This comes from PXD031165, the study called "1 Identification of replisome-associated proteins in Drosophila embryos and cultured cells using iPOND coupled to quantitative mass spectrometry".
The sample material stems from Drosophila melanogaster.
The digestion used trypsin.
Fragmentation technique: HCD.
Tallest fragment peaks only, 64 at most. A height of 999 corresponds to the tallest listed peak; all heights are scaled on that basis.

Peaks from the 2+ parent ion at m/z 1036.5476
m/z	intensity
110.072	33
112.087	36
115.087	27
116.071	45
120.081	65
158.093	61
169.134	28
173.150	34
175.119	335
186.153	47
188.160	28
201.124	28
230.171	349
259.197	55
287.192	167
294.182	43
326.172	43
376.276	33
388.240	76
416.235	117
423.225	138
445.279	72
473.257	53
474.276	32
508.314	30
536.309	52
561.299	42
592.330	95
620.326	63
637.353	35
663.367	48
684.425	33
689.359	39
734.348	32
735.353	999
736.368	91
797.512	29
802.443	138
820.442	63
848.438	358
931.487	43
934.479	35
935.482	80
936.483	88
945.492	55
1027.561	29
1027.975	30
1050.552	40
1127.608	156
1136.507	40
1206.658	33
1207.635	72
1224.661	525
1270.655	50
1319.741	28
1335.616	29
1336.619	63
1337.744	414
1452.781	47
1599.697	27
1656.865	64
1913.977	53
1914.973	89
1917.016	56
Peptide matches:
- [TMT6plex]-GEGFDLPPVEIQGSLER (prob. 0.99)
Mods: a TMT 6/10/11-plex tag on the N-terminus
Molecular formula: C89[13C]4H147N22[15N]O30
Calculated monoisotopic mass: 2071.0789 Da
Mass error: +0.9 ppm
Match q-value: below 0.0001
Source protein: Karst, isoform E (kst, A8JNJ6)
What each peak is:
y1 175.119
y5 561.299
y6 689.359
y7 802.443
y8 931.487
y10 1127.608
y11 1224.661
y12 1337.744
y13 1452.781
y15 1656.865
b1 287.192
b2 416.235
b3 473.257
b4 620.326
b5 735.353
b6 848.438
b7 945.492
b10 1270.655
y1-NH3 158.093
y11-H2O 1206.658
y11-NH3 1207.635
y12-H2O 1319.741
a1 259.197
a2 388.240
a4 592.330
a6 820.442
SL internal 201.124
PPV internal 294.182
DLP internal 326.172
DLPP internal 423.225
PPVEI internal 536.309
R-NH3 immonium 112.087
F immonium 120.081
tag ion 230.171